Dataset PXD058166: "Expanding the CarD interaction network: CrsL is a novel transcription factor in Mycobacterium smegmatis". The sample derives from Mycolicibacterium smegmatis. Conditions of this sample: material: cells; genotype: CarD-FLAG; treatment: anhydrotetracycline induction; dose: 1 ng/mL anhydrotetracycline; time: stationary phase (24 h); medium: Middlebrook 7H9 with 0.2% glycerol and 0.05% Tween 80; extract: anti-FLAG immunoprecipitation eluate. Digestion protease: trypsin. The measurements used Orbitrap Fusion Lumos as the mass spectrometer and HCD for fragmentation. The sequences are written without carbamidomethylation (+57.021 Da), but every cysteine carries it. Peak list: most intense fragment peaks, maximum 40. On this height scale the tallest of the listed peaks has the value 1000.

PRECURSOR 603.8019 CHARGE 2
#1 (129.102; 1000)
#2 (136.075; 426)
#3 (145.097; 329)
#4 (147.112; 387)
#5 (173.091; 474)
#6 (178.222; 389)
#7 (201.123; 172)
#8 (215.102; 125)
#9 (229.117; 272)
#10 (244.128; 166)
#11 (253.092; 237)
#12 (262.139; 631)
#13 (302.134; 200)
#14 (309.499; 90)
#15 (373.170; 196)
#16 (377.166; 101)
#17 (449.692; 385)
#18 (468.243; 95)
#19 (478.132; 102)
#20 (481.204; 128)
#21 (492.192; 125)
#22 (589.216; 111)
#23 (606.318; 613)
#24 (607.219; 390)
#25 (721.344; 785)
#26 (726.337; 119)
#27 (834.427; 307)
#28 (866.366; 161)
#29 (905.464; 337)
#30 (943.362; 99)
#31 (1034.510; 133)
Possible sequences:
- TAEALDGSSVTR	90%
Formula: C48H83N15O21
Calculated mass: 1205.5888 Da
Backbone bonds with an ion: 5 of 11
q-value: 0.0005
Source protein: Nitrilase/cyanide hydratase and apolipoprotein N-acyltransferase (MSMEG_3347, A0QXL6)
Protein's organism: Mycolicibacterium smegmatis
Neutral mass: 1205.589 Da
Ions assigned: 606.318 [y6]; 721.344 [y7]; 834.427 [y8]; 905.464 [y9]; 1034.510 [y10]; 173.091 [b2]; 302.134 [b3]; 373.170 [b4]; 468.243 [b5-H2O]; 145.097 [a2]